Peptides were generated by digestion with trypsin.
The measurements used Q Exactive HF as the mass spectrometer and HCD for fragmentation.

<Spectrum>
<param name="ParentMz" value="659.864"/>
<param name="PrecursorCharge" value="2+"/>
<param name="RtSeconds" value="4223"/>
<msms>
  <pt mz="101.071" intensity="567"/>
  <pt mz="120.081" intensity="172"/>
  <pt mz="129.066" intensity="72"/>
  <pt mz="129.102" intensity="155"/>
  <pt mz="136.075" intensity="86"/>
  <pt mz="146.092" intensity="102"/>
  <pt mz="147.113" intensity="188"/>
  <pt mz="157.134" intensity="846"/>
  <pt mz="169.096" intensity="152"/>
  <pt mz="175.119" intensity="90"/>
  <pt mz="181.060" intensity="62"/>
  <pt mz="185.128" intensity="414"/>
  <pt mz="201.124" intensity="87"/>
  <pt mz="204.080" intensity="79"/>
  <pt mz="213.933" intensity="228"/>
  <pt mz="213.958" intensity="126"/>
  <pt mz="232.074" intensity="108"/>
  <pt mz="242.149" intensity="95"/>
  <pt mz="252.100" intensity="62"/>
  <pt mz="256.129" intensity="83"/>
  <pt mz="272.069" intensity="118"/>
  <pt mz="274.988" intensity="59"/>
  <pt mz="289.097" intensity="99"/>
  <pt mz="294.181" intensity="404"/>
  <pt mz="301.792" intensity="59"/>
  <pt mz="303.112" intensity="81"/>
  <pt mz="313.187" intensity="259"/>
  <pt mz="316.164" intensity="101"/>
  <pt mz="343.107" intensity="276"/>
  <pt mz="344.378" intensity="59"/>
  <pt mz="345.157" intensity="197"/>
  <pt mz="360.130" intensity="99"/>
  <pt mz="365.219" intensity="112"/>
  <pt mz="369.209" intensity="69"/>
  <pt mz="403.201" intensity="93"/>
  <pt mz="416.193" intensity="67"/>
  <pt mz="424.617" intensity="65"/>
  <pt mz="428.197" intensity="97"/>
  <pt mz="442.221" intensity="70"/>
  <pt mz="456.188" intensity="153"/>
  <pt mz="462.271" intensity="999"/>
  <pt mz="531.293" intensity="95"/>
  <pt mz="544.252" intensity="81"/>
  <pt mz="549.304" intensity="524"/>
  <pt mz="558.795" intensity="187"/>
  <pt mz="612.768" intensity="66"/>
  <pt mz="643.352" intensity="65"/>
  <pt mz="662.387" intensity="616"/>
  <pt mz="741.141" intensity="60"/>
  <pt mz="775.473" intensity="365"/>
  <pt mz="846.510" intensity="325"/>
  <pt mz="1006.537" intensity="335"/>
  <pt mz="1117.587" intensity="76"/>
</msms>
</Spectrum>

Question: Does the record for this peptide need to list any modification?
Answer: Yes, it has carbamidomethylation on C4.

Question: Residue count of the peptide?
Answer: It contains 12 residues.

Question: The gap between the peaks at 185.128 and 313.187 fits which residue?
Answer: The two peaks differ by 128.059; this matches glutamine (Q), residue mass 128.059.

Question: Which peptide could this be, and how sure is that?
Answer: ALQC[Carbamidomethyl]AILSPAFK - near certain

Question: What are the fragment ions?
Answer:
Q immonium: 101.071
F immonium: 120.081
y1-H2O: 129.102
y1: 147.113
a2: 157.134
internal-PA: 169.096
b2: 185.128
internal-LS: 201.124
internal-C[Carbamidomethyl]A-CO: 204.080
internal-C[Carbamidomethyl]A: 232.074
internal-LQ: 242.149
internal-SPA: 256.129
internal-QC[Carbamidomethyl]: 289.097
y2: 294.181
b3: 313.187
internal-PAF: 316.164
internal-C[Carbamidomethyl]AI: 345.157
y3: 365.219
internal-SPAF: 403.201
b4-NH3: 456.188
y4: 462.271
y5-H2O: 531.293
b5: 544.252
y5: 549.304
y10-H2O++: 558.795
y6: 662.387
y7: 775.473
y8: 846.510
y9: 1006.537

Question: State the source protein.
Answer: Heat shock protein 105 kDa (HSPH1, Q0IIM3, Bos taurus), residues 377 to 388; number of other genes with the same peptide: 5.

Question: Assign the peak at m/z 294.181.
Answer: The peak at m/z 294.181 is the ion y2, which here means the last 2 residues (FK), charge 1+.